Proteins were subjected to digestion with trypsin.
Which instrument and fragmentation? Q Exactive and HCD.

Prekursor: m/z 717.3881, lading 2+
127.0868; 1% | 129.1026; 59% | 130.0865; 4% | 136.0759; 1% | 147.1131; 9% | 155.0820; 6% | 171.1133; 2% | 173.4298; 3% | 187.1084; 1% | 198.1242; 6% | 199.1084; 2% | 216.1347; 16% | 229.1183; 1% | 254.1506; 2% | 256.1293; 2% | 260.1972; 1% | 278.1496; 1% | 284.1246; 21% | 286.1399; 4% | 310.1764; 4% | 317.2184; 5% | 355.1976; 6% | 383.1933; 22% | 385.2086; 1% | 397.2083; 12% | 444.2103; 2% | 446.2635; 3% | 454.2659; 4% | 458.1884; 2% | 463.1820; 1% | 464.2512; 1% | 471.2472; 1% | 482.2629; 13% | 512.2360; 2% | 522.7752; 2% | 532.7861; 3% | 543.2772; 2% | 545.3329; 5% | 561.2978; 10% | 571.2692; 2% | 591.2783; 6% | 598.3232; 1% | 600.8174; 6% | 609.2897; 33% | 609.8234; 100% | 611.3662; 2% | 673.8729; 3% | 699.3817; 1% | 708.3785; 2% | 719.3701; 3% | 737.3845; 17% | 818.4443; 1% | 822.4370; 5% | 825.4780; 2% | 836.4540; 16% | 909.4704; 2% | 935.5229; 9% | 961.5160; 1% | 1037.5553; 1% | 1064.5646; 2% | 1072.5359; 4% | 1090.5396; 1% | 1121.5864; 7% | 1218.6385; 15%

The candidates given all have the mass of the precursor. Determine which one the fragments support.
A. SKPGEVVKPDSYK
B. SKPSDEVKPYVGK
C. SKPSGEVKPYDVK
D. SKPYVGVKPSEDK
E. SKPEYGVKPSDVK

A

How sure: almost certain, 99%
Explained peaks: y11^2 at 609.82, y1-H2O at 129.10, y5 at 609.29, PGEV internal at 383.19, PGE internal at 284.12, y6 at 737.38, b2 at 216.13, y7 at 836.45, y11 at 1218.64, PGEVV internal at 482.26, y3 at 397.21, y10^2 at 561.30, y8 at 935.52, y1 at 147.11, y10 at 1121.59, y11-H2O^2 at 600.82, PG internal at 155.08, y5-H2O at 591.28, b2-H2O at 198.12, GEV internal at 286.14, y1-NH3 at 130.09, y2 at 310.18, y9^2 at 532.79, y12^2 at 673.87, y6-H2O at 719.37, y9 at 1064.56, precursor-H2O^2 at 708.38, b2-NH3 at 199.11, b8 at 825.48, y4 at 512.24, immonium Y at 136.08, EV internal at 229.12, y7-H2O at 818.44, PDSY internal at 463.18, b6 at 598.32, b10 at 1037.56, PG-CO internal at 127.09, GEVV internal at 385.21